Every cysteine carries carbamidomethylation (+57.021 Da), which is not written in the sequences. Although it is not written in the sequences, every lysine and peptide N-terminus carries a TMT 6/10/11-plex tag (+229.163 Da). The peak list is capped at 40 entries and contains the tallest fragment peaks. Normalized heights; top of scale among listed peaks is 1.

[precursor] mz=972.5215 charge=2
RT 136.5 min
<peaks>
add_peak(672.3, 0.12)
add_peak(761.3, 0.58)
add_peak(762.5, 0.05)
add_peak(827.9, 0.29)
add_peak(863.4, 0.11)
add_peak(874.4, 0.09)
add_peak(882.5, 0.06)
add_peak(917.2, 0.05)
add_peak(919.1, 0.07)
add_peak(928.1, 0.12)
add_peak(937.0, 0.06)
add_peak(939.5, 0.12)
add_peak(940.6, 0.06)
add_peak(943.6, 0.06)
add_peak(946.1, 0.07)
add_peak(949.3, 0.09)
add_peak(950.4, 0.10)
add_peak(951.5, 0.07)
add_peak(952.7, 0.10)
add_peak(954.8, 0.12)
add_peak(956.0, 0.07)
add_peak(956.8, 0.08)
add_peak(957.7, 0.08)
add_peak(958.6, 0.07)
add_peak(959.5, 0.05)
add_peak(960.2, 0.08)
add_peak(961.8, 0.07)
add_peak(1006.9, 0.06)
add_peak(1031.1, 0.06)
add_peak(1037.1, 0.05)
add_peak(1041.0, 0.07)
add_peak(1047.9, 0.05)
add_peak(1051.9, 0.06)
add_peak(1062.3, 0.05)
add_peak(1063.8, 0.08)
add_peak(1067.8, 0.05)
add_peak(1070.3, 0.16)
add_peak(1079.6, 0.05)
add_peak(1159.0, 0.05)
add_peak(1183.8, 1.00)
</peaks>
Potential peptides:
- IAPLEEGMLPFNLAEA	90%
Modified residues: only the fixed ones
Molecular formula: C86[13C]4H143N18[15N]O26S
Calculated monoisotopic mass: 1943.0277 Da
Precursor mass error: +0.4 ppm
Matched intensity: 42%
Source protein: Electrogenic aspartate/glutamate antiporter SLC25A13, mitochondrial (Slc25a13, Q9QXX4)
Location: 293-308
Peptide ends: one end was not made by the enzyme
Identified fragments: y7 at 761.3; y8 at 874.4; b6 at 882.5; b7 at 939.5; b9 at 1183.8; y7+i at 762.5; b7+i at 940.6

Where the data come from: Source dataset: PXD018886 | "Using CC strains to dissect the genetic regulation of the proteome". Taxon: Mus musculus. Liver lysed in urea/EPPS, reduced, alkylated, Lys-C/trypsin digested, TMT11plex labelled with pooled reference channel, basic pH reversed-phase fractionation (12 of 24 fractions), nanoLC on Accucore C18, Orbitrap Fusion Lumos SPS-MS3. Cleaved with trypsin. Instrument: Orbitrap Fusion Lumos (fragmentation by CID). The fragment scans are low resolution (about ±0.5 m/z).